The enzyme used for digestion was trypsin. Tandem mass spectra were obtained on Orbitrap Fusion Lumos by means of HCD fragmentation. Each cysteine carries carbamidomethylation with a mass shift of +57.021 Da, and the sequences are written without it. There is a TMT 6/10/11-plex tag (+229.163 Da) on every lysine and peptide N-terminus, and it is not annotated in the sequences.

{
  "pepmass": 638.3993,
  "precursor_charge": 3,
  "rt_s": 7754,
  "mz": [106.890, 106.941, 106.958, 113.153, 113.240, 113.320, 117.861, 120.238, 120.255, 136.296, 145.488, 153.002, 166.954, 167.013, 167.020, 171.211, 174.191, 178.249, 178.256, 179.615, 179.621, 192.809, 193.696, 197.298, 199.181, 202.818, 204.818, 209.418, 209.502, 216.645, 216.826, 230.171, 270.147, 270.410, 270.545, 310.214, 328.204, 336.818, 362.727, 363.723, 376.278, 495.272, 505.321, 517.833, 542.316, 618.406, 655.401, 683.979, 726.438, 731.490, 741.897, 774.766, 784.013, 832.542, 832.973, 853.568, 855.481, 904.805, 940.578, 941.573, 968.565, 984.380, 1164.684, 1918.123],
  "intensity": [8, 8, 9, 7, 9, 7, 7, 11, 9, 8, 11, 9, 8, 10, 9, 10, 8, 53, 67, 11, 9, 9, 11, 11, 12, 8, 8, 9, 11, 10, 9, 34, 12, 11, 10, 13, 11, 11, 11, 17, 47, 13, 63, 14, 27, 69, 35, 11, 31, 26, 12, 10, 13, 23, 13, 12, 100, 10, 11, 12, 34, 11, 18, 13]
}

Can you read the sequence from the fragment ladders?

Neutral mass 1912.176 Da (precursor m/z 638.3993, 3+).

Starting from water plus a proton (19.018), the y series reads from the C-terminus:
y1 376.278: +357.260 = K(+229.16)
y2 505.321: +129.043 = E
y3 618.406: +113.085 = L/I
y4 731.490: +113.084 = L/I
y5 832.542: +101.052 = T
Beyond the last y ion, up to the whole peptide (MH+): 1080.64 = unidentified residues

We read the b series from the N-terminus, starting from a proton (1.007):
b 542.316: +541.309 = unidentified residues
b 655.401: +113.085 = L/I
b 726.438: +71.037 = A
b 855.481: +129.043 = E
b 968.565: +113.084 = L/I

b 968.565 plus y 832.542 differs from the neutral mass plus two protons by 113.08 = L/I

These steps get as far as [541.309]LAELLTLLEK, leaving the gaps open. Any L could be I.

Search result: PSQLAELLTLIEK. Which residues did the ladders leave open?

541.309: [TMT6plex]-PSQ, 541.306 by calculation
Total: 1912.165 Da calculated, 1912.176 Da from the precursor.

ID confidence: confident
Interpreted peaks:
230.171 whole tag
376.278 y1
505.321 y2
542.316 b3
618.406 y3
655.401 b4
726.438 b5
731.490 y4
832.542 y5
855.481 b6
968.565 b7
1164.684 b9-H2O